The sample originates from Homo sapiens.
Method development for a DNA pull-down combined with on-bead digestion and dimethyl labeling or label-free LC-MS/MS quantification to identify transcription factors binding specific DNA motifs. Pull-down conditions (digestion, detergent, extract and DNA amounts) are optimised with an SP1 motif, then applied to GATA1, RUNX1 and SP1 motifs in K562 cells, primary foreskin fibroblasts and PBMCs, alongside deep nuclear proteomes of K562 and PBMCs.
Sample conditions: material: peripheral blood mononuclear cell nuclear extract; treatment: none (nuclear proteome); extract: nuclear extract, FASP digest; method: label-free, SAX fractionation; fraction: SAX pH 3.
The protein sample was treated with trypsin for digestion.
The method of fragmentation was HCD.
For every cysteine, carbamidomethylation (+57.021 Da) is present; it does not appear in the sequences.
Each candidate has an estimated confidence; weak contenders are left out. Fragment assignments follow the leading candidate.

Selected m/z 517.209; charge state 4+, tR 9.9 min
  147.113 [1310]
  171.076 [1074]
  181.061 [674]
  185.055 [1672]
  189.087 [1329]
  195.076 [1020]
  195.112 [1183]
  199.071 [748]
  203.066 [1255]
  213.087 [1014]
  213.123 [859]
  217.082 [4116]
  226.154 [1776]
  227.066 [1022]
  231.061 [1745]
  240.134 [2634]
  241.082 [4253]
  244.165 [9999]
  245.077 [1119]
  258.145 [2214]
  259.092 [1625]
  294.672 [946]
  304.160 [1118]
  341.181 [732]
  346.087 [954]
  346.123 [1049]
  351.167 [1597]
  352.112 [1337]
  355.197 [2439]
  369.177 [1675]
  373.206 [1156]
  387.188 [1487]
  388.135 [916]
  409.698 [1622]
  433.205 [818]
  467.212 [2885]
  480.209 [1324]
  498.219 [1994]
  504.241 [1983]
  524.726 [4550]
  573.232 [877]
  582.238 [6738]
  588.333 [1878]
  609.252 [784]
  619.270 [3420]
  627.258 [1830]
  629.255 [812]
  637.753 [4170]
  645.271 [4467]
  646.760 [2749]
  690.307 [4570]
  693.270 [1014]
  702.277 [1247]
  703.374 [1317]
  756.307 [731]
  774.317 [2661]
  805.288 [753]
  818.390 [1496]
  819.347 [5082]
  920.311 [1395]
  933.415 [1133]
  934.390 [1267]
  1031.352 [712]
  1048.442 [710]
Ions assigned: y1 (147.113), int. DS-H2O (185.055), int. DS (203.066), int. ED-CO (217.082), y2-H2O (226.154), int. ED-H2O (227.066), int. DD (231.061), b2-H2O (240.134), int. EE-H2O (241.082), y2 (244.165), int. ED (245.077), b2 (258.145), int. EE (259.092), y5++ (294.672), int. DDD (346.087), y3-H2O (355.197), b3-H2O (369.177), y3 (373.206), b3 (387.188), int. EEE (388.135), y7++ (409.698), y8++ (467.212), b4-H2O (498.219), y9++ (524.726), y10-H2O++ (573.232), y10++ (582.238), y5 (588.333), b5-H2O (627.258), y11-H2O++ (637.753), b5 (645.271), y11++ (646.760), y12-H2O++ (702.277), b6-H2O (756.307), b6 (774.317), y7 (818.390), y8 (933.415), y9 (1048.442)
Possible identities:
- KEEEEEEDDDDDSKEPK - 90%
Calculated monoisotopic mass: 2064.8131 Da
Matched intensity: 69%
Cleavages seen: 12 of 16
Protein match: Chromodomain-helicase-DNA-binding protein 4 (CHD4, Q14839)
Residues: 133-149
Residues whose order the peaks leave open: K1-E2, S13-K14